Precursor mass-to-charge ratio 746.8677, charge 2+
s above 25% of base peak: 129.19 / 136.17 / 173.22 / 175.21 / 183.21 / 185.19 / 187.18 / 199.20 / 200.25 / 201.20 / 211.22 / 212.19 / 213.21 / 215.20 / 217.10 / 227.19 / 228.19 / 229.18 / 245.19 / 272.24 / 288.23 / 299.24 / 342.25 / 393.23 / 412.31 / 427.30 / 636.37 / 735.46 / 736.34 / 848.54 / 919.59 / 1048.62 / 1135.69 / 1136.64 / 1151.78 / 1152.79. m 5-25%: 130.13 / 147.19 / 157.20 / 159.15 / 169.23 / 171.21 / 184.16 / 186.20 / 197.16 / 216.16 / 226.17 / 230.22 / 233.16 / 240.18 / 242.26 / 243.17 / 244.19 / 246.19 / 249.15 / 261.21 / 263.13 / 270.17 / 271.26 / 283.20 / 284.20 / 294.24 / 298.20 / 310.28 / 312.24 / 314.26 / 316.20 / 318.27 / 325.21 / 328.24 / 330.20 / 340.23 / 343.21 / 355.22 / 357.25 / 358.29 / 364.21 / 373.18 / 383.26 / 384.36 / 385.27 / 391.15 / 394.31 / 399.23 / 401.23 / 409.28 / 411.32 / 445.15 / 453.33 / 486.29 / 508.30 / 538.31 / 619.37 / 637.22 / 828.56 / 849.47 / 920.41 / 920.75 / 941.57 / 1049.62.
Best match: EDLSEAIVQDFAR (99%)
Mods: none
Chemical formula: C64H101N17O24
Calculated monoisotopic mass: 1491.7205 Da
Mass error: +0.2 ppm
Backbone bonds with an ion: 11 of 12
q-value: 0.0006
Species: Apis mellifera
Precursor neutral mass: 1491.721 Da
Peptide ends: one end was not made by the enzyme
Order not fixed by the main ion series: E1-D2
Labelled peaks:
- 245.19: b_2
- 735.46: y_6
- 919.59: y_8
- 848.54: y_7
- 228.19: y_2-H2O
- 393.23: y_3
- 175.21: y_1
- 1135.69: y_10
- 217.10: a_2
- 227.19: b_2-H2O
- 636.37: y_5
- 1048.62: y_9
- 427.30: b_4-H2O
- 736.34: y_6 isotope
- 1136.64: y_10 isotope
- 358.29: b_3
- 849.47: y_7 isotope
- 246.19: y_2
- 508.30: y_4
- 1049.62: y_9 isotope
- 340.23: b_3-H2O
- 330.20: a_3
- 157.20: y_1-H2O
- 394.31: y_3 isotope
- 445.15: b_4
- 619.37: y_5-NH3
- 637.22: y_5 isotope
- 920.41: y_8 isotope

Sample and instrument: Organism(s): Apis mellifera. Recorded for this sample: material: hemocytes; extract: cell-surface tryptic shaving peptides. The proteins had been digested by trypsin. The mass spectrometer used was Orbitrap Exploris 240, with HCD as the fragmentation method. Expect fragment mass errors of up to 0.5 m/z.